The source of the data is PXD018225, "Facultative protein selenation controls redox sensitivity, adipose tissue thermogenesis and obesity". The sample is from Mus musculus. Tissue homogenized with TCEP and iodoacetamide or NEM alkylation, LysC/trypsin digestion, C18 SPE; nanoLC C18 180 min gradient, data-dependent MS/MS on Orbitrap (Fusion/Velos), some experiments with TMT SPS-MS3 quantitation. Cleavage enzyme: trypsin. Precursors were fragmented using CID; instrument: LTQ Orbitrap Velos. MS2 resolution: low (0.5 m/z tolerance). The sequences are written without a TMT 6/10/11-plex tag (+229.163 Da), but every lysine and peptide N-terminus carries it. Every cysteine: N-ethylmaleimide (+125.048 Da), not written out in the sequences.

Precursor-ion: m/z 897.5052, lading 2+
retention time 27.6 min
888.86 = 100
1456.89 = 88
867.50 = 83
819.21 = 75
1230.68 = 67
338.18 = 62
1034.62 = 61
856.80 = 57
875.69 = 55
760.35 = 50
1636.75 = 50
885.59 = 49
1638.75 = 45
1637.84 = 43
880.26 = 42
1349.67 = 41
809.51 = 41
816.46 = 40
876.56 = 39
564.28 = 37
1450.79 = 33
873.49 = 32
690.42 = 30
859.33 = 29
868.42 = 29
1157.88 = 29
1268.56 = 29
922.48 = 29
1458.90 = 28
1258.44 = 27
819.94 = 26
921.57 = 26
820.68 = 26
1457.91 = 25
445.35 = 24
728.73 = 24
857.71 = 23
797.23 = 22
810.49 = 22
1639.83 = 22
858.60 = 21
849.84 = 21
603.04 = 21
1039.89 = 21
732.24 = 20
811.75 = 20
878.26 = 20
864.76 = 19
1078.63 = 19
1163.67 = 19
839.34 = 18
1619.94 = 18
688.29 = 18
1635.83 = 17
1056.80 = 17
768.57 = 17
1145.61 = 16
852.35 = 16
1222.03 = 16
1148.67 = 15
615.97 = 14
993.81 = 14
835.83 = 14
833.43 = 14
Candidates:
* NTWELKPEYR	high
Modified residues: only the fixed ones
Chemical formula: C77[13C]8H130N18[15N]2O22
Precursor error: +4.5 ppm
Intensity explained: 34%
Bond coverage: 8 of 9
Taxon: Mus musculus
Measured neutral mass: 1792.996 Da
Residues whose order the peaks leave open: P7-E8
Ions assigned:
m/z 338.18: y2+
m/z 445.35: b2+
m/z 564.28: y4+
m/z 615.97: b6++
m/z 760.35: b4+
m/z 873.49: b5+
m/z 888.86: precursor-H2O++
m/z 921.57: y5+
m/z 1034.62: y6+
m/z 1145.61: y7-H2O+
m/z 1163.67: y7+
m/z 1230.68: b6+
m/z 1349.67: y8+
m/z 1450.79: y9+
m/z 1456.89: b8+
m/z 1457.91: b8+ isotope
m/z 1619.94: b9+